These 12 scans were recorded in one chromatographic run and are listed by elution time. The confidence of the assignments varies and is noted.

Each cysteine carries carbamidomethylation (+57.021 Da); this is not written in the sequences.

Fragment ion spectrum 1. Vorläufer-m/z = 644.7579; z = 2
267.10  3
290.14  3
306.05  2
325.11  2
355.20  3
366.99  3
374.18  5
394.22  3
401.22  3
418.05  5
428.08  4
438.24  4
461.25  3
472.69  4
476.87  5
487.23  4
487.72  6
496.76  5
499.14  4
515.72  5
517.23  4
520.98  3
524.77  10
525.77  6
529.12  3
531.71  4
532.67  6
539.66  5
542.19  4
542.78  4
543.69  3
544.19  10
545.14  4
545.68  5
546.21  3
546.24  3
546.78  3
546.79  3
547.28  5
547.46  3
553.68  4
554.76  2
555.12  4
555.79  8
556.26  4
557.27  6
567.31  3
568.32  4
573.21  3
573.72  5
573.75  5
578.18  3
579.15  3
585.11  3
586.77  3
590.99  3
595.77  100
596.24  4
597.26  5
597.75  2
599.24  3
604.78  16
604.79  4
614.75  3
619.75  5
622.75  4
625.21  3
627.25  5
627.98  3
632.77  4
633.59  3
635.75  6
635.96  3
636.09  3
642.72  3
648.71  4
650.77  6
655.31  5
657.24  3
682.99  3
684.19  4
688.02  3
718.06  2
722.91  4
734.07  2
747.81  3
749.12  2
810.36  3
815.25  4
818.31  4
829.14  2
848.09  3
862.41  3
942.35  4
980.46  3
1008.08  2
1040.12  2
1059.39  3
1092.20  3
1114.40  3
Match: TPRT(+79.97)PAS(+79.97)QDR - moderate; else T(+79.97)PRTPAS(+79.97)QDR - very weak
Fragment matches under the best match: 290.14 is y(2), 355.20 is b(3), 438.24 is b(4)-H3PO4, 487.23 is y(4)-H3PO4, 595.77 is p-H3PO4²⁺, 635.75 is p-H2O²⁺, 655.31 is y(6)-H3PO4, 1114.40 is b(9)

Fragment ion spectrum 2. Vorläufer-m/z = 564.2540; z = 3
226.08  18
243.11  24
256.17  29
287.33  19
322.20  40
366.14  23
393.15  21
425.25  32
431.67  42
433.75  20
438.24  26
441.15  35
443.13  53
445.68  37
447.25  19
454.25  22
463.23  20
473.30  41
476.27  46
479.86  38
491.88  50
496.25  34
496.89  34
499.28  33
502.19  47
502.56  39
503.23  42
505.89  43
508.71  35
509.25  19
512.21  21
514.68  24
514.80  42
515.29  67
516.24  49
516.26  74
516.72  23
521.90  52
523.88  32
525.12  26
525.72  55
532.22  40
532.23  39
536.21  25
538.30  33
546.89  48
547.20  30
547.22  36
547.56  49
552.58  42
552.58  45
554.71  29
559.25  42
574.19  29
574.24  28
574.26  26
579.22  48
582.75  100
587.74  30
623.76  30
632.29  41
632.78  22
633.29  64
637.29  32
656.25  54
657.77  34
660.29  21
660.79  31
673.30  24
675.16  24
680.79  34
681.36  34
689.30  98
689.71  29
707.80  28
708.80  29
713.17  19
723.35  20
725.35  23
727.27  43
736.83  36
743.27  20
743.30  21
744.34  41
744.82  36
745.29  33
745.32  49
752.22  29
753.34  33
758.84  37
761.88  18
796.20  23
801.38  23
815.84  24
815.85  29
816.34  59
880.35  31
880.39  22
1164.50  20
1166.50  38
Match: ANQNVNAVHSHY(+79.97)TR - very strong
Modified residues: phosphorylation on Y12; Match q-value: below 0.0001; Stretches of unproven order: A1-N2, A7-V8, H11-R14
Fragment matches: 431.67 is y(6)-H2O²⁺, 502.56 is y(12)³⁺, 509.25 is b(5)-H2O, 516.72 is y(8)-H2O²⁺, 525.72 is y(8)²⁺, 574.24 is y(9)-NH3²⁺, 582.75 is y(9)²⁺, 623.76 is y(10)-NH3²⁺, 632.29 is y(10)²⁺, 656.25 is y(4), 680.79 is y(11)-NH3²⁺, 689.30 is y(11)²⁺, 743.30 is y(5), 744.34 is y(12)-H2O²⁺, 744.82 is y(12)-NH3²⁺, 745.32 is y(12)-NH3²⁺ iso1, 753.34 is y(12)²⁺, 880.35 is y(6), 1164.50 is y(9)

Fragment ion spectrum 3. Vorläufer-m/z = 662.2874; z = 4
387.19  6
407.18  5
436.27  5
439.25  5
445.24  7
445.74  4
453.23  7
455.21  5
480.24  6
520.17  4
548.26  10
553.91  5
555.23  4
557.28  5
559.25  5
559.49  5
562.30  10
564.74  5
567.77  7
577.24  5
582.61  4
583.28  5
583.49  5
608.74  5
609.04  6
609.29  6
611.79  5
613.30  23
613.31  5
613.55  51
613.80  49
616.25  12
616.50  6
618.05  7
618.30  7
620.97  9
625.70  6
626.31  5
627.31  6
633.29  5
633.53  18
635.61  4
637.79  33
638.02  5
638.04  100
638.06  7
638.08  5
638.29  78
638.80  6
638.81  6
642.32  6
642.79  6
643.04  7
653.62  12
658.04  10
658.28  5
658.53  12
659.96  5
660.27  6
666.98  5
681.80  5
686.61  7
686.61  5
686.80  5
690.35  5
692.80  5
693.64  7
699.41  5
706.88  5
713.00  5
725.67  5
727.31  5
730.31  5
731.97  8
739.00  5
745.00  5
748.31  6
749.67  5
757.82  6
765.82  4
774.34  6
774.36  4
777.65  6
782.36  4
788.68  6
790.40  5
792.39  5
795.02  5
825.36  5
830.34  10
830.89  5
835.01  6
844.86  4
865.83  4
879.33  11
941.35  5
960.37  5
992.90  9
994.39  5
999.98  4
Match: ALMHHPDRHS(+79.97)GAS(+79.97)AEVQKEEEK - strong
Modified residues: phosphorylation on S10 and phosphorylation on S13; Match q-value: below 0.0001; Stretches of unproven order: A1-L2, H5-H9, A12-E15, K18-K22
Fragment matches: 387.19 is y(3)-H2O, 445.24 is y(7)²⁺, 453.23 is b(4), 548.26 is b(9)²⁺, 583.49 is y(19)⁴⁺, 616.25 is y(20)⁴⁺, 616.50 is y(20)⁴⁺ iso1, 637.79 is p-H3PO4⁴⁺, 658.04 is p-NH3⁴⁺, 660.27 is b(11)²⁺, 686.80 is b(12)-H2O²⁺, 692.80 is y(12)²⁺, 727.31 is y(13)-H3PO4²⁺, 730.31 is b(13)-H3PO4²⁺, 731.97 is y(18)³⁺, 765.82 is b(14)-H3PO4²⁺, 777.65 is y(19)³⁺, 790.40 is y(6), 830.34 is b(15)-H3PO4²⁺, 879.33 is b(15)²⁺, 992.90 is b(17)²⁺

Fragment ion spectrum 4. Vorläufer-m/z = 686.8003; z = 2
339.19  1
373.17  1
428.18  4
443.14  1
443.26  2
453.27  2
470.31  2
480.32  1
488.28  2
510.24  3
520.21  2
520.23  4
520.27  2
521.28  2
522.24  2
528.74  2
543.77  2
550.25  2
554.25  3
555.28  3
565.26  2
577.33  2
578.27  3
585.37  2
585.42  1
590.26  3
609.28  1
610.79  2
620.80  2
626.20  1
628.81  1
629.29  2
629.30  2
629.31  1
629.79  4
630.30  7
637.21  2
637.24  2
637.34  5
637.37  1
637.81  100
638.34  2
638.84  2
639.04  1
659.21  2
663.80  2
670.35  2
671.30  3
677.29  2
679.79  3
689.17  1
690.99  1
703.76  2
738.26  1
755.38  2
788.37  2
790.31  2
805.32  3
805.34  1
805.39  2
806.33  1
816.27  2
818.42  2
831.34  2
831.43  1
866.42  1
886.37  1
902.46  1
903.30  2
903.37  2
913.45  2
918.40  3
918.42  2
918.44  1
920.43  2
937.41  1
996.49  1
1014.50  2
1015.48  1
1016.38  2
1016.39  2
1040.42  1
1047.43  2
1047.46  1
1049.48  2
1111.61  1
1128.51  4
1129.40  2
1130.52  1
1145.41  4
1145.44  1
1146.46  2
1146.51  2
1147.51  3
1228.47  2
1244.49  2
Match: KVELSES(+79.97)EEDK - strong; else KVELS(+79.97)ESEEDK - very weak
Modified residues: phosphorylation on S7; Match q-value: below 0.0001; Stretches of unproven order: E6-S7, E8-K11
Fragment matches under the best match: 373.17 is y(3)-H2O, 453.27 is b(4)-NH3, 470.31 is b(4), 520.23 is y(4), 637.81 is p-H3PO4²⁺, 805.32 is y(7)-H3PO4, 816.27 is y(6), 903.30 is y(7), 918.40 is y(8)-H3PO4, 1016.38 is y(8), 1047.46 is y(9)-H3PO4, 1128.51 is b(10)-H3PO4, 1145.41 is y(9), 1146.51 is y(10)-H3PO4, 1147.51 is y(10)-H3PO4 iso1, 1244.49 is y(10)

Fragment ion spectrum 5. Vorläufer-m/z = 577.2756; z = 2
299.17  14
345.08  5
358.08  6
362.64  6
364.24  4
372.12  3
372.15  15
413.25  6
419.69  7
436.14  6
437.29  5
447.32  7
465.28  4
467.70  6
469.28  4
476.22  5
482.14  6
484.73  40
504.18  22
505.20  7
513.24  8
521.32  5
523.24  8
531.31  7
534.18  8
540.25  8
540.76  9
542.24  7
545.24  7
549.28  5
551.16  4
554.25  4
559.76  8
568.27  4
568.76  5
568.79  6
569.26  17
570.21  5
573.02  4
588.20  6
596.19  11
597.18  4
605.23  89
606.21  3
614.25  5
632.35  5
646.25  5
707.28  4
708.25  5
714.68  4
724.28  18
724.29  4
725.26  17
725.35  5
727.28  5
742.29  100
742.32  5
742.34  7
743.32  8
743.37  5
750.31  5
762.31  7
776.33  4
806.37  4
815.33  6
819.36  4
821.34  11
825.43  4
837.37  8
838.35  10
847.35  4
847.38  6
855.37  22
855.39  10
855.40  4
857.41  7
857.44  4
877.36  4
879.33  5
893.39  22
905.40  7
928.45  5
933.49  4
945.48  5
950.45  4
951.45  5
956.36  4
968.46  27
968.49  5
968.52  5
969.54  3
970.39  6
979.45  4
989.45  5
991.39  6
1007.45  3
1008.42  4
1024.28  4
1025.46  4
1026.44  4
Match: GQLIHTY(+79.97)NK - very strong
Modified residues: phosphorylation on Y7; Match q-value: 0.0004; Stretches of unproven order: G1-Q2, N8-K9
Fragment matches: 299.17 is b(3), 345.08 is internal TY(+79.97), 358.08 is internal Y(+79.97)N, 362.64 is y(5)-H2O²⁺, 364.24 is internal LIH, 465.28 is internal LIHT, 476.22 is y(7)-NH3²⁺, 482.14 is internal HTY(+79.97), 484.73 is y(7)²⁺, 504.18 is y(3), 531.31 is b(5)-H2O, 540.25 is y(8)-NH3²⁺, 568.27 is p-H2O²⁺, 568.76 is p-NH3²⁺, 588.20 is y(4)-NH3, 596.19 is internal HTY(+79.97)N, 605.23 is y(4), 632.35 is b(6)-H2O, 724.28 is y(5)-H2O, 725.26 is y(5)-NH3, 742.29 is y(5), 837.37 is y(6)-H2O, 838.35 is y(6)-NH3, 855.37 is y(6), 893.39 is b(7), 950.45 is y(7)-H2O, 968.46 is y(7)

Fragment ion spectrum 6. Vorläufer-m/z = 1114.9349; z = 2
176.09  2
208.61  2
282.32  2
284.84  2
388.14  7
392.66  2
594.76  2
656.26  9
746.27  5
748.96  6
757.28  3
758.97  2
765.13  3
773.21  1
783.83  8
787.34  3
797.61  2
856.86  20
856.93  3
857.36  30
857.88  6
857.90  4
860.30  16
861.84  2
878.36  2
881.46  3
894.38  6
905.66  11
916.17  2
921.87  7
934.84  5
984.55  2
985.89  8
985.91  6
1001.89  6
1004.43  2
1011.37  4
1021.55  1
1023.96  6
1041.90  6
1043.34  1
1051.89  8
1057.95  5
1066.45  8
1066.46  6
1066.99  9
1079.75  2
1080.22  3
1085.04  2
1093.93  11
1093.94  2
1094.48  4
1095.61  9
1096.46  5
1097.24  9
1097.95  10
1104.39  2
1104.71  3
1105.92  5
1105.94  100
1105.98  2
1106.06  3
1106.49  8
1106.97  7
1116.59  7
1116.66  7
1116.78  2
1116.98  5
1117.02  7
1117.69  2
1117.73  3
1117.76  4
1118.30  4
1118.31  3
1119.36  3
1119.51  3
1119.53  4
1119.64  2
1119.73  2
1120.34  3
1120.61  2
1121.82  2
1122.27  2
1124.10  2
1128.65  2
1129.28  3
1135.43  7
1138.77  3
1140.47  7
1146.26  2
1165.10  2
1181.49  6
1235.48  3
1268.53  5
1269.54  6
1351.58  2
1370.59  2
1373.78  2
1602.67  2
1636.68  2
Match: EEEEPMDTSSVTHTEHY(+79.97)K - very strong
Modified residues: phosphorylation on Y17; Stretches of unproven order: P5-D7, V11-H13, T14-Y17
Fragment matches: 388.14 is b(3), 757.28 is y(5), 856.86 is y(14)²⁺, 857.36 is y(14)²⁺ iso1, 860.30 is b(7), 985.89 is y(16)²⁺, 1041.90 is b(17)²⁺, 1094.48 is y(8), 1105.94 is p-H2O²⁺, 1135.43 is b(10), 1181.49 is y(9), 1268.53 is y(10), 1269.54 is y(10) iso1, 1351.58 is y(11)-H2O

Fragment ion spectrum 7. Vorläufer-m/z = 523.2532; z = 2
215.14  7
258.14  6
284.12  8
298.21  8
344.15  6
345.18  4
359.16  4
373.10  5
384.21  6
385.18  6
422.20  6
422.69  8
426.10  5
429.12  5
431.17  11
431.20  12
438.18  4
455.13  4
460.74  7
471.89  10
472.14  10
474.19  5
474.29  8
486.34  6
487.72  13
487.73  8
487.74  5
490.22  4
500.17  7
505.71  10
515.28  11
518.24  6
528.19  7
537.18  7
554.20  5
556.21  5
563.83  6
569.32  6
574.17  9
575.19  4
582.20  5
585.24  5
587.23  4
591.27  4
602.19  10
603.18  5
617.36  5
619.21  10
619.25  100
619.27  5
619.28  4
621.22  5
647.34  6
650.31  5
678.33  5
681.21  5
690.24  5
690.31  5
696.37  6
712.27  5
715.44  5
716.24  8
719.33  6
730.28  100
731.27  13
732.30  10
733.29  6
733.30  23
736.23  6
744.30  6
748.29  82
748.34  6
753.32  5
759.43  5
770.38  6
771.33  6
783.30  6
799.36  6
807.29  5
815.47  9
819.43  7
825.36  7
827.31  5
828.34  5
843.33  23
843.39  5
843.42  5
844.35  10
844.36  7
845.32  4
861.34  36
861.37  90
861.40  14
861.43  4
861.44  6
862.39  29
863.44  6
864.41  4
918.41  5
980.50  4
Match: ALIETY(+79.97)QK - strong
Modified residues: phosphorylation on Y6; Stretches of unproven order: T5-Y6, Q7-K8
Fragment matches: 258.14 is y(2)-NH3, 298.21 is b(3), 431.20 is y(6)²⁺, 487.73 is y(7)²⁺, 602.19 is internal ETY(+79.97)Q, 619.25 is y(4), 730.28 is y(5)-H2O, 731.27 is y(5)-NH3, 748.29 is y(5), 753.32 is b(6)-H2O, 771.33 is b(6), 844.35 is y(6)-NH3, 861.37 is y(6)

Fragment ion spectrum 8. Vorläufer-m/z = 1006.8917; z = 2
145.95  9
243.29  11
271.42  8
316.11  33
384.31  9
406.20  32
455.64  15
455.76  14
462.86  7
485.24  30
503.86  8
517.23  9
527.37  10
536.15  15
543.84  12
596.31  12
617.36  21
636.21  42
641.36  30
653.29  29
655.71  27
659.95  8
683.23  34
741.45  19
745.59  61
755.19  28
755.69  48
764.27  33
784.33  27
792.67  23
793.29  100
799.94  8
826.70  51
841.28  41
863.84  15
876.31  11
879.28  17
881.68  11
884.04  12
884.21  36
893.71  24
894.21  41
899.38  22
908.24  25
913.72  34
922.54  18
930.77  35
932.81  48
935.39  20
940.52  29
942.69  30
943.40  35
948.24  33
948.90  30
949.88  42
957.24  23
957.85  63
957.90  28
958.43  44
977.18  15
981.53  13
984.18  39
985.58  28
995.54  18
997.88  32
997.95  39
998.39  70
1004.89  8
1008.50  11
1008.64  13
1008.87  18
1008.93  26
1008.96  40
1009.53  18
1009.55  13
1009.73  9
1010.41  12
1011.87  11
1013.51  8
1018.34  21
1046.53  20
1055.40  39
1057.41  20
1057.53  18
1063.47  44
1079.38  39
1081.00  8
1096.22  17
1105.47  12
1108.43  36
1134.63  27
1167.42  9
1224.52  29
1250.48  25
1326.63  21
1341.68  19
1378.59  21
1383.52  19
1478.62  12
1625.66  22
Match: S(+79.97)GHSSVEDAQATMELY(+79.97)K - strong
Modified residues: phosphorylation on S1 and phosphorylation on Y16; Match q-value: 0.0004; Stretches of unproven order: S1-S5, V6-E7, A11-T12, M13-K17
Fragment matches: 536.15 is b(5), 764.27 is b(7), 879.28 is b(8), 935.39 is y(7), 957.90 is p-H3PO4²⁺, 997.88 is p-H2O²⁺, 998.39 is p-NH3²⁺, 1063.47 is y(8), 1250.48 is b(12)

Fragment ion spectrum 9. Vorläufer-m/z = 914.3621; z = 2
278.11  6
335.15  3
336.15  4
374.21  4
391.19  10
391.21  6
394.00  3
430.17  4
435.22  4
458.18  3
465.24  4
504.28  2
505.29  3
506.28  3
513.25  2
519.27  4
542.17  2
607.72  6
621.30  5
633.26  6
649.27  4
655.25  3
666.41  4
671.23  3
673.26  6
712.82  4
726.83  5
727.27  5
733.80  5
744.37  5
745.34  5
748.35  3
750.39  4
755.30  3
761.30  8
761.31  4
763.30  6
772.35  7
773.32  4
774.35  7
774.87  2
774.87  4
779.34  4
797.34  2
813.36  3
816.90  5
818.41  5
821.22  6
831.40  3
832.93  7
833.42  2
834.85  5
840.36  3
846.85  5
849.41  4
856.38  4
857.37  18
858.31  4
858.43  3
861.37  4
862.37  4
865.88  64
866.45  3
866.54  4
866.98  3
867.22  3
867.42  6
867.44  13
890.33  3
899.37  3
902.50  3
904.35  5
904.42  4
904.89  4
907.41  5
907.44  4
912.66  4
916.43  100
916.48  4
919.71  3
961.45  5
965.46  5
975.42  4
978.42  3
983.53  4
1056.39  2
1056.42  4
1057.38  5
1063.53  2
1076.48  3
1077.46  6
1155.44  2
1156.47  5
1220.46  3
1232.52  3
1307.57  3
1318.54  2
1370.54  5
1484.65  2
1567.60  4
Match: TY(+79.97)ISQVCDDTMVCR - moderate; else T(+79.97)YISQVCDDTMVCR - very weak
Fragment matches under the best match: 335.15 is y(2), 430.17 is a(3), 458.18 is b(3), 633.26 is y(10)-H2O²⁺, 649.27 is y(5)-NH3, 655.25 is b(5)-H2O, 673.26 is b(5), 733.80 is y(12)-NH3²⁺, 755.30 is b(6)-NH3, 1056.39 is y(8), 1155.44 is y(9), 1370.54 is y(11)

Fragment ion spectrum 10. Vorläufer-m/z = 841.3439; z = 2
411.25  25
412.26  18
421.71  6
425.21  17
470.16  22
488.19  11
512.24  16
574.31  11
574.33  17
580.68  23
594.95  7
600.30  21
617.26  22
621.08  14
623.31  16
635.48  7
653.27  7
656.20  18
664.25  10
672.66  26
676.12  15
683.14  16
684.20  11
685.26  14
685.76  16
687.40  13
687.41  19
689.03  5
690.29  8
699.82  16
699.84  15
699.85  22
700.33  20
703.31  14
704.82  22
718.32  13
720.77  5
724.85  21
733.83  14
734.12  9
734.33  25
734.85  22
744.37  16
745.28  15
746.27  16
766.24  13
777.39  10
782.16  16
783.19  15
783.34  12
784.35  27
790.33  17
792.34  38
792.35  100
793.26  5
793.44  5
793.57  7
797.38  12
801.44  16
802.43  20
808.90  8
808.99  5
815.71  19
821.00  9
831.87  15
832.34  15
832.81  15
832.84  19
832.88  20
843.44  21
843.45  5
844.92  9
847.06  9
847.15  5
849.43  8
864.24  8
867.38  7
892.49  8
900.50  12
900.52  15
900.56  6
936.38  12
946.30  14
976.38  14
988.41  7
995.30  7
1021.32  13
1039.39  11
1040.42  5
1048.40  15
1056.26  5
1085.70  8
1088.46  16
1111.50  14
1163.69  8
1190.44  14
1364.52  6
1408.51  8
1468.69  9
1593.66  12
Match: DAY(+79.97)S(+79.97)GGAVNLYHVR - very strong
Modified residues: phosphorylation on Y3 and phosphorylation on S4; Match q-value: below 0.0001; Stretches of unproven order: D1-A7, V13-R14
Fragment matches: 411.25 is y(3), 574.31 is y(4), 684.20 is b(7)-H3PO4, 687.40 is y(5), 734.85 is y(13)-H3PO4²⁺, 745.28 is b(13)-H2O²⁺, 792.35 is p-H3PO4²⁺, 801.44 is y(6), 832.34 is p-H2O²⁺, 832.84 is p-NH3²⁺, 900.50 is y(7), 995.30 is b(9), 1408.51 is b(12), 1468.69 is y(13)-H3PO4

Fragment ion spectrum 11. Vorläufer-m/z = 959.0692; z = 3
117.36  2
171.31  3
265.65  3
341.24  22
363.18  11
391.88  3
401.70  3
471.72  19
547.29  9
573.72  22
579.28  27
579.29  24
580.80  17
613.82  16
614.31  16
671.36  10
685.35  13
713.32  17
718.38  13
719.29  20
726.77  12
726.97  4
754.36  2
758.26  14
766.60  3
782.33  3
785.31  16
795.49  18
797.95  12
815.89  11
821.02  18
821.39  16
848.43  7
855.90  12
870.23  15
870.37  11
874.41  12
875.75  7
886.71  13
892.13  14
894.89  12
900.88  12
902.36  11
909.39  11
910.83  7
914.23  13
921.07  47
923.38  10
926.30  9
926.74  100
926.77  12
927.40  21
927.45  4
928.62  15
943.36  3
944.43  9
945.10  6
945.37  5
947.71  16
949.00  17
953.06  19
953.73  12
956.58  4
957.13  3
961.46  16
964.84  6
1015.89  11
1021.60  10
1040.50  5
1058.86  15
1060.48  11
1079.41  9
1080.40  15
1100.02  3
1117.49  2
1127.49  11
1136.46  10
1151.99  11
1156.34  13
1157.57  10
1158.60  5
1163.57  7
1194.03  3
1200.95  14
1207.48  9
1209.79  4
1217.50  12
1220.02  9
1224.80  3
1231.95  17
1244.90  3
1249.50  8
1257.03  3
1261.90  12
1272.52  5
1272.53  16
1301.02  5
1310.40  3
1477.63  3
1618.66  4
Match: DSGQWHYFDDNSVS(+79.97)PVNENQIESK - moderate; else DSGQWHYFDDNS(+79.97)VSPVNENQIESK - very weak; else DSGQWHY(+79.97)FDDNSVSPVNENQIESK - very weak
Fragment matches under the best match: 363.18 is y(3), 579.29 is y(10)²⁺, 613.82 is y(11)-H3PO4²⁺, 614.31 is y(11)-H3PO4²⁺ iso1, 718.38 is y(6), 726.77 is b(12)²⁺, 821.39 is y(15)-H3PO4²⁺, 870.37 is y(15)²⁺, 944.43 is y(8)-NH3, 953.06 is p-H2O³⁺, 961.46 is y(8), 1079.41 is b(18)²⁺, 1136.46 is b(9), 1157.57 is y(10), 1257.03 is b(21)²⁺, 1272.53 is b(22)-H3PO4²⁺

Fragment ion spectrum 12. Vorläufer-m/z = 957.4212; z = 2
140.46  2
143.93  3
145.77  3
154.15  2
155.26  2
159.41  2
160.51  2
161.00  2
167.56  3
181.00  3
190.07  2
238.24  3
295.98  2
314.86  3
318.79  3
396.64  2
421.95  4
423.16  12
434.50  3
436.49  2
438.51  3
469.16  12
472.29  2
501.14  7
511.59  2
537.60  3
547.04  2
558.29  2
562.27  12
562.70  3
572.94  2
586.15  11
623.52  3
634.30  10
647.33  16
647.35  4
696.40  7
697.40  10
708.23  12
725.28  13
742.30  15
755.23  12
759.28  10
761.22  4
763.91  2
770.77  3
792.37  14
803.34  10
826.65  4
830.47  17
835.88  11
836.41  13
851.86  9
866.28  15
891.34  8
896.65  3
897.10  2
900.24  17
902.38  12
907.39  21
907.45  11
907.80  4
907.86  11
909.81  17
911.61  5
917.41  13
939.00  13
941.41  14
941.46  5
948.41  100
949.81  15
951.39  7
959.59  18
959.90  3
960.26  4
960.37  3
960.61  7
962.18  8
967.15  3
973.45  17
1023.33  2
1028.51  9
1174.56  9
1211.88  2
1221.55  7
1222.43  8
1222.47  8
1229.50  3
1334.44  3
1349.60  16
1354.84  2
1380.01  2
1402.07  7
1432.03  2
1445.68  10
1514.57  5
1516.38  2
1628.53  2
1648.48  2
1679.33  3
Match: EDSHPFDLGLY(+79.97)NEAVK - weak
Fragment matches: 803.34 is y(6), 941.41 is b(8), 948.41 is p-H2O²⁺, 973.45 is y(8), 1445.68 is y(12)

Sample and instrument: Organism of origin: Homo sapiens. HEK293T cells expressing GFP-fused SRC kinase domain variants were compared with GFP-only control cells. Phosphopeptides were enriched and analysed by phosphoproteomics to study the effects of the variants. The sample: strain: HEK293T; material: cell lysate; extract: TiO2 phosphopeptide enrichment. The sample was digested using trypsin.